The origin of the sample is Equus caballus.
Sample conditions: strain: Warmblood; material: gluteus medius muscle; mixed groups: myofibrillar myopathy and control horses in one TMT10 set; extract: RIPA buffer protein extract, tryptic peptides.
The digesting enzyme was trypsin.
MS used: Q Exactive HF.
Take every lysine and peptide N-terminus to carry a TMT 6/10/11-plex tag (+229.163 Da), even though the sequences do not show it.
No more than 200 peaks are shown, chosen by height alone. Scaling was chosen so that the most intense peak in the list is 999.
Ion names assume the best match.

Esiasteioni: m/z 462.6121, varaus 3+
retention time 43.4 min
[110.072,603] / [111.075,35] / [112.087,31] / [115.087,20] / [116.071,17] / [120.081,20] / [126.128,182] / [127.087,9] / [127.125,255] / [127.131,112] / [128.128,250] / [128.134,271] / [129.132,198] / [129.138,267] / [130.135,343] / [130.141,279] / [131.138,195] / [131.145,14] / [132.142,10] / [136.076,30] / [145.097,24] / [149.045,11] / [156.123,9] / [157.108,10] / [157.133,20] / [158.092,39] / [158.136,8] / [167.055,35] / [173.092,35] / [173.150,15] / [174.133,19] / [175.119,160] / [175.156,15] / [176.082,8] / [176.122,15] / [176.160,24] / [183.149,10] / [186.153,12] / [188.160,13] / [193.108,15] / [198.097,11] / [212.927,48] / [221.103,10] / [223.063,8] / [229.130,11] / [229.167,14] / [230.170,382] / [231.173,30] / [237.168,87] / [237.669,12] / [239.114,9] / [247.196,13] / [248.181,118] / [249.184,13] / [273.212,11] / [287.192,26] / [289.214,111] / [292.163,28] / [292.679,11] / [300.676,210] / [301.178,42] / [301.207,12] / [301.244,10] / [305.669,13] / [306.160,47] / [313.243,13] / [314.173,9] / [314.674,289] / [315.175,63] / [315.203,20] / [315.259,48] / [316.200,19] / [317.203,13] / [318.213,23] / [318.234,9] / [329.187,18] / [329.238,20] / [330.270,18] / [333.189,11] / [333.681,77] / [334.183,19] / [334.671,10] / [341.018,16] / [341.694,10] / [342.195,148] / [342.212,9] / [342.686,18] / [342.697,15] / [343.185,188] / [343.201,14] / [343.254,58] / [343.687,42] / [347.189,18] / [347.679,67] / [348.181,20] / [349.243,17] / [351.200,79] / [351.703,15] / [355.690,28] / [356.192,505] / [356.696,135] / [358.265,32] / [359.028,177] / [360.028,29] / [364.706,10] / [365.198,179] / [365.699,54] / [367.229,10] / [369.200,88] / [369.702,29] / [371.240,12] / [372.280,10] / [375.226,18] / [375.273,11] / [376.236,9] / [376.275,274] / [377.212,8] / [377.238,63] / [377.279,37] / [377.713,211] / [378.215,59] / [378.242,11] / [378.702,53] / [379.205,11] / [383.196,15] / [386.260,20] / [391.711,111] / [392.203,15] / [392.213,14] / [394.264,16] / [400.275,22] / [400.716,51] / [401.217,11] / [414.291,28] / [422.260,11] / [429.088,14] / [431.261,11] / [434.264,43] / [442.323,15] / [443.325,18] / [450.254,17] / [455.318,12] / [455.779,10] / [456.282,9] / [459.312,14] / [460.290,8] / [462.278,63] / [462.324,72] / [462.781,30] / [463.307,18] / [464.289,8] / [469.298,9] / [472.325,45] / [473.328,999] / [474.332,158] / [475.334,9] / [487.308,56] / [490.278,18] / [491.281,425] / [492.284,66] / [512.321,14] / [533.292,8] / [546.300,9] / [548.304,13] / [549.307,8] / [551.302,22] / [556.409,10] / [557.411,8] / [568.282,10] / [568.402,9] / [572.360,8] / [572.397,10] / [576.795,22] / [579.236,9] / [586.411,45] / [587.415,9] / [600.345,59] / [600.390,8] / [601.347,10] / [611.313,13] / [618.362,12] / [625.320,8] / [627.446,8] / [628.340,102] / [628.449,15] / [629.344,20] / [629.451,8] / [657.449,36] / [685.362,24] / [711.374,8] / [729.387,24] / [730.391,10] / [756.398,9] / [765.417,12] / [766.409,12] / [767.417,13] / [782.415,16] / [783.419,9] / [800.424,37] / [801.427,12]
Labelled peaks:
376.275	y1 +K
473.328	y2 +P
237.168	y2(2+)
586.411	y3 +I
657.449	y4 +A
377.238	b1 +F
491.281	b2 +N
628.340	b3 +H
314.674	b3(2+)
729.387	b4 +T
365.198	b4(2+)
800.424	b5 +A
400.716	b5(2+)
358.265	y1-H2O
455.318	y2-H2O
568.402	y3-H2O
371.240	y5-NH3(2+)
611.313	b3-NH3
305.669	b3-H2O(2+)
306.160	b3-NH3(2+)
711.374	b4-H2O
356.192	b4-H2O(2+)
782.415	b5-H2O
391.711	b5-H2O(2+)
392.203	b5-NH3(2+)
349.243	a1
600.345	a3
145.097	internal TA-CO
173.092	internal TA
221.103	internal HT-H2O
239.114	internal HT
110.072	immonium H
120.081	immonium F
230.170	intact tag
126.128	reporter ion
127.125	reporter ion
127.131	reporter ion
128.128	reporter ion
128.134	reporter ion
129.132	reporter ion
129.138	reporter ion
130.135	reporter ion
130.141	reporter ion
131.138	reporter ion
131.145	reporter ion
111.075	immonium H+i
132.142	reporter ion+i
231.173	intact tag+i
237.669	y2(2+)+i
315.175	b3(2+)+i
356.696	b4-H2O(2+)+i
365.699	b4(2+)+i
377.279	y1+i
392.213	b5-H2O(2+)+i
401.217	b5(2+)+i
474.332	y2+i
475.334	y2+2i
492.284	b2+i
587.415	y3+i
601.347	a3+i
629.344	b3+i
730.391	b4+i
783.419	b5-H2O+i
801.427	b5+i
Possible identities:
- FNHTAIPK (prob. 0.99)
Calculated monoisotopic mass: 1384.8233 Da
Precursor error: -6.3 ppm
Intensity explained: 66%
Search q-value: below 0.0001
Precursor neutral mass: 1384.814 Da